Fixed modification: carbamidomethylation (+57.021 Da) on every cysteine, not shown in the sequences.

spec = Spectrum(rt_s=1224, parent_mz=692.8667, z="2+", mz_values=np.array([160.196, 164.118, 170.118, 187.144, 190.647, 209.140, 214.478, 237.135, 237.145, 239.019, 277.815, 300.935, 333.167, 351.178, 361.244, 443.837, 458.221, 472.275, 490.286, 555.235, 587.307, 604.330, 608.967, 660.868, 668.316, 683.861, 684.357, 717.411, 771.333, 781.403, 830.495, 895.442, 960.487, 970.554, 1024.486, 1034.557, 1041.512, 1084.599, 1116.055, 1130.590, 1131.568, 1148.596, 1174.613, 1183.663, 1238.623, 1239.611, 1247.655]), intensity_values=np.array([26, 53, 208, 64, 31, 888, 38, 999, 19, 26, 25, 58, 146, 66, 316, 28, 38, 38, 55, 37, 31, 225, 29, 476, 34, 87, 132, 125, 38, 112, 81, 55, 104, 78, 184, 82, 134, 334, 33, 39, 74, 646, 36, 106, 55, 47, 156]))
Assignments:
- 361.244: y2 +K[hydroxyisobutyryl]K
- 490.286: y3 +E
- 604.330: y4 +N
- 717.411: y5 +L
- 830.495: y6 +L
- 1034.557: y8 +GM[Oxidation]
- 1148.596: y9 +N
- 1247.655: y10 +V
- 237.135: b2 +HV
- 351.178: b3 +N
- 555.235: b5 +GM[Oxidation]
- 668.316: b6 +L
- 781.403: b7 +L
- 895.442: b8 +N
- 1024.486: b9 +E
- 1238.623: b10 +K[hydroxyisobutyryl]
- 472.275: y3-H2O
- 587.307: y4-NH3
- 970.554: y8-CH4SO
- 1084.599: y9-CH4SO
- 1130.590: y9-H2O
- 1131.568: y9-NH3
- 1183.663: y10-CH4SO
- 333.167: b3-H2O
- 960.487: b9-CH4SO
- 1174.613: b10-CH4SO
- 209.140: a2
- 660.868: p-CH4SO++
- 683.861: p-H2O++
- 684.357: p-NH3++
- 458.221: NEK[hydroxyisobutyryl] internal
Candidate peptides:
#1 HVNGM[Oxidation]LLNEK[hydroxyisobutyryl]K	90%
Mods: oxidation on M5 and hydroxyisobutyrylation on K10; Elemental formula: C59H101N17O19S; Monoisotopic mass: 1383.7180 Da; Error: +0.6 ppm; Share of listed intensity explained: 87%; Residues whose order the peaks leave open: G4-M5

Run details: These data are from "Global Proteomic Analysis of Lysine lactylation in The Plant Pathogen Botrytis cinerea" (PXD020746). Recorded for this sample: organism: Botrytis cinerea; strain: B05.10; material: mycelium; genotype: wild type; medium: YEPD; extract: anti-lactyllysine enriched tryptic peptides. The peptides result from digestion with trypsin. These are HCD spectra acquired on Q Exactive HF.